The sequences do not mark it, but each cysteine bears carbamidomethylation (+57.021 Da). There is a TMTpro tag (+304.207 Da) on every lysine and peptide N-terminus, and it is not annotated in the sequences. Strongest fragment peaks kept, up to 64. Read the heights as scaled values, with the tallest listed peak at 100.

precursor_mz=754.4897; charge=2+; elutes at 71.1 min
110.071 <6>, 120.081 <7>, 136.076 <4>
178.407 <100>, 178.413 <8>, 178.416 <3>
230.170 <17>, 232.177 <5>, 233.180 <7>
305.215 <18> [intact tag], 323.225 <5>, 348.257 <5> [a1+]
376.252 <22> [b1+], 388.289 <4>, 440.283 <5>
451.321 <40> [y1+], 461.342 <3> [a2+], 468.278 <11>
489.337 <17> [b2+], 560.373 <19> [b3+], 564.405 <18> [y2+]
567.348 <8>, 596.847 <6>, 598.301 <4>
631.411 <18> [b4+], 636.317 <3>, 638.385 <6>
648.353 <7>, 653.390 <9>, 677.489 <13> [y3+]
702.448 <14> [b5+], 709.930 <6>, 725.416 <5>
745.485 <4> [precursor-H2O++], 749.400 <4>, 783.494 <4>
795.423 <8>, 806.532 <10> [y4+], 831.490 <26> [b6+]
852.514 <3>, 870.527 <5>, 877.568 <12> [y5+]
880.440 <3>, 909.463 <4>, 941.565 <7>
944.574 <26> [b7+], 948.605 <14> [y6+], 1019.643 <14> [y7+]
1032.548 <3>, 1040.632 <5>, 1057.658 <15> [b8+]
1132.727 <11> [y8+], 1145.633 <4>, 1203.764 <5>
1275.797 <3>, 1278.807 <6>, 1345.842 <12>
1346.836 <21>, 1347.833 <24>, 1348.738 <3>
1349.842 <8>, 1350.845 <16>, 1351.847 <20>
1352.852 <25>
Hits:
* ALAAAELLK | 99%
Theoretical neutral mass: 1506.9631 Da; Precursor error: +1.2 ppm; Matched intensity: 43%; Protein match: Transketolase (TKT, P29401); Organism: Homo sapiens; Measured neutral mass: 1506.965 Da; Cleavage: one end was not made by the enzyme; Residues whose order the peaks leave open: none

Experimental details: Sample organism: Homo sapiens. Recorded for this sample: strain: HCT116; material: cell lysate; extract: soluble fraction after 48-58 °C heat gradient; multiplexed treatments: water control, O-acetyl-ADP-ribose, ADP-ribose, nicotinamide, NAD, AMP (1 mM each). Protease used: trypsin. Instrument: Orbitrap Fusion Lumos (fragmentation by HCD).